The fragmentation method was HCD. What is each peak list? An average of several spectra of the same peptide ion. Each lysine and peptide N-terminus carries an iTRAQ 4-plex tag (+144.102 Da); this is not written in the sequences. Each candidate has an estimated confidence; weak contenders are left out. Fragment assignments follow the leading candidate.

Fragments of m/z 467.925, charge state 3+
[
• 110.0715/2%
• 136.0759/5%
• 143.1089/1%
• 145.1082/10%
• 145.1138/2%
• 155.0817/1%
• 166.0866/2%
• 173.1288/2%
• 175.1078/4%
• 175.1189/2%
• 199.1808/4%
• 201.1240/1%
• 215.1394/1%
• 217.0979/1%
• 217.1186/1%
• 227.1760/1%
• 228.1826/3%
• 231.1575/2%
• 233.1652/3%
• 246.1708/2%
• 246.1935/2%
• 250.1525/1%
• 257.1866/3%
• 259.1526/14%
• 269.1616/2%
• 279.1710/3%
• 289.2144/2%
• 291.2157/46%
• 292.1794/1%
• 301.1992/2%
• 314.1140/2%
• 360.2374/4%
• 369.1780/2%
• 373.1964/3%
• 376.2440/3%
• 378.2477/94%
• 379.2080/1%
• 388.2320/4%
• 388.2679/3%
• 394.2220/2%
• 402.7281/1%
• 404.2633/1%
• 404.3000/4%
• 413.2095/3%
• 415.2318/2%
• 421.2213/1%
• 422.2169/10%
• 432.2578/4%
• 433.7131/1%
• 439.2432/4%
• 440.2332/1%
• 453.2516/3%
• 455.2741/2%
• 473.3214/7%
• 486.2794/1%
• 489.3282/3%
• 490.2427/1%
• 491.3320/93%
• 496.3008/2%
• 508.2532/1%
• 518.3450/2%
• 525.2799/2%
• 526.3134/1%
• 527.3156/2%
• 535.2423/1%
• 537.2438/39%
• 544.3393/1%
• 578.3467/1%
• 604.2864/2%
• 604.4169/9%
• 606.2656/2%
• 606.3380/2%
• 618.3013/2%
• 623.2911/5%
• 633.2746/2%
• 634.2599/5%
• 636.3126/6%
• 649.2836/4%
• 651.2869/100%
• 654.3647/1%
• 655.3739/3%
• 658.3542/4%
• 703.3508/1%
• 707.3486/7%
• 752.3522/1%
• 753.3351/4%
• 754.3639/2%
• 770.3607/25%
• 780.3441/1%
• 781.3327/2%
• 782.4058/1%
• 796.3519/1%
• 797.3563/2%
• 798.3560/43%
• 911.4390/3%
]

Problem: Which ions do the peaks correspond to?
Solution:
  136.0759 immonium Y
  145.1082 tag ion
  173.1288 internal LS-CO
  199.1808 internal IL-CO
  201.1240 internal LS
  227.1760 internal IL
  231.1575 a1+
  246.1708 y3++
  259.1526 b1+
  291.2157 y1+
  360.2374 y2-H2O+
  376.2440 y5++
  378.2477 y2+
  394.2220 a2+
  422.2169 b2+
  473.3214 y3-H2O+
  491.3320 y3+
  537.2438 b3+
  604.4169 y4+
  623.2911 a4+
  633.2746 b4-H2O+
  634.2599 b4-NH3+
  651.2869 b4+
  770.3607 a5+
  780.3441 b5-H2O+
  781.3327 b5-NH3+
  798.3560 b5+
  911.4390 b6+

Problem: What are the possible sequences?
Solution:
  NYDNFILSK, probability 99%